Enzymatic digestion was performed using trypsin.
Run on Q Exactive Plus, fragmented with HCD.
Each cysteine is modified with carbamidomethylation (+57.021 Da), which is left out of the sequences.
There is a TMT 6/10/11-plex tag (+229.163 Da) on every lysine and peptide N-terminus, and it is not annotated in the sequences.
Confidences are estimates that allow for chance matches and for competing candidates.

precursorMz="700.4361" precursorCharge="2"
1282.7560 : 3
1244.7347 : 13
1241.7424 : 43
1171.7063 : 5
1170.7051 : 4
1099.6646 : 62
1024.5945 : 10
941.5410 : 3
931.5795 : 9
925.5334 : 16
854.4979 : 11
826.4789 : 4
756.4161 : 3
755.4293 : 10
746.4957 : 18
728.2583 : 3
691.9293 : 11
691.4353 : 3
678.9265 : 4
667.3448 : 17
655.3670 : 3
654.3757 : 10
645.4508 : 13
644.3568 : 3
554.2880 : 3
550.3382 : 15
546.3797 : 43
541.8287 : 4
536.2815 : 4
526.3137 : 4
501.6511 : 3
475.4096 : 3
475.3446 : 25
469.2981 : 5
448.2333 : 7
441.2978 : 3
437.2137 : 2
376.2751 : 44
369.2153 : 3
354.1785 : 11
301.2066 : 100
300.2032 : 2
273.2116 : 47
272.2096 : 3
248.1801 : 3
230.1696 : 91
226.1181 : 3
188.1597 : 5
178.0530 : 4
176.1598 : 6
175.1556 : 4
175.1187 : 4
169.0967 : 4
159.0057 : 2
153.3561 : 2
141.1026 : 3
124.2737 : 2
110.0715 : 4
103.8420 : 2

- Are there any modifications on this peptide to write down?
  The answer is no.

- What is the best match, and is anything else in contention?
  APAGQTVAVK (confidence 0.99)

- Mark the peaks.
  141.1026 = internal PA-CO; 169.0967 = internal PA; 226.1181 = internal PAG; 230.1696 = whole tag; 273.2116 = a1; 301.2066 = b1; 354.1785 = internal PAGQ; 376.2751 = y1; 441.2978 = a3; 469.2981 = b3; 475.3446 = y2; 526.3137 = b4; 541.8287 = y9-NH3 2+; 546.3797 = y3; 550.3382 = y9 2+; 645.4508 = y4; 654.3757 = b5; 691.4353 = prec-H2O 2+; 691.9293 = prec-NH3 2+; 746.4957 = y5; 755.4293 = b6; 854.4979 = b7; 925.5334 = b8; 931.5795 = y7; 1024.5945 = b9; 1099.6646 = y9

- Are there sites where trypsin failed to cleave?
  Count: 0.